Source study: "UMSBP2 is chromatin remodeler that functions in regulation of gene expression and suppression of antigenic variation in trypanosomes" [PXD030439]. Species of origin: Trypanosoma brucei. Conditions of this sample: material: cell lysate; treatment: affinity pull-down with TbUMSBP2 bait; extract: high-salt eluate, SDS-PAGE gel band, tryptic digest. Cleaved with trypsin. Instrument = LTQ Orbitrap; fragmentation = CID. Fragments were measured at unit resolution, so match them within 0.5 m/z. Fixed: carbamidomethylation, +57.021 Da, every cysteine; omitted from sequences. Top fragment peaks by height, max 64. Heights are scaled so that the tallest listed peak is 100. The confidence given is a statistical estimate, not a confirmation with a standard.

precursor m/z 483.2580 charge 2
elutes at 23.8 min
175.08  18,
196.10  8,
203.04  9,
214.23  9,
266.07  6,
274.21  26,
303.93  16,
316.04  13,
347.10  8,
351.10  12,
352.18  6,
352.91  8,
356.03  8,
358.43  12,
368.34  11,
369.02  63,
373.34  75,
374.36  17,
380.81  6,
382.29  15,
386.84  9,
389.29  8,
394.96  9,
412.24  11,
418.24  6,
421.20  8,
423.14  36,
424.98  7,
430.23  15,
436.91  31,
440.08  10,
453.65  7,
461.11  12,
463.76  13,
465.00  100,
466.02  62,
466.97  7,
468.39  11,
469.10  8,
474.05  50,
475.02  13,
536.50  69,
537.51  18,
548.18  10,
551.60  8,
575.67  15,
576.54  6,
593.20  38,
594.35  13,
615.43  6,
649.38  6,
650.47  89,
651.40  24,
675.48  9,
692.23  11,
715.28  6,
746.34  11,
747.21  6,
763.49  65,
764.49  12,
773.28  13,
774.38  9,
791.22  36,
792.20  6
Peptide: SDINYVVR
Match probability: 0.99
Mods: none | Formula: C42H68N12O14 | Explained intensity: 50% | Protein's organism: Trypanosoma brucei
Ion assignments: 175.08 y(1) or a(2), 203.04 b(2), 274.21 y(2), 316.04 b(3), 373.34 y(3), 374.36 y(3) M+1, 382.29 y(6)²⁺, 412.24 b(4)-H2O, 430.23 b(4), 474.05 precursor-H2O²⁺, 536.50 y(4), 537.51 y(4) M+1, 593.20 b(5), 594.35 b(5) M+1, 650.47 y(5), 651.40 y(5) M+1, 692.23 b(6), 763.49 y(6), 764.49 y(6) M+1, 791.22 b(7), 792.20 b(7) M+1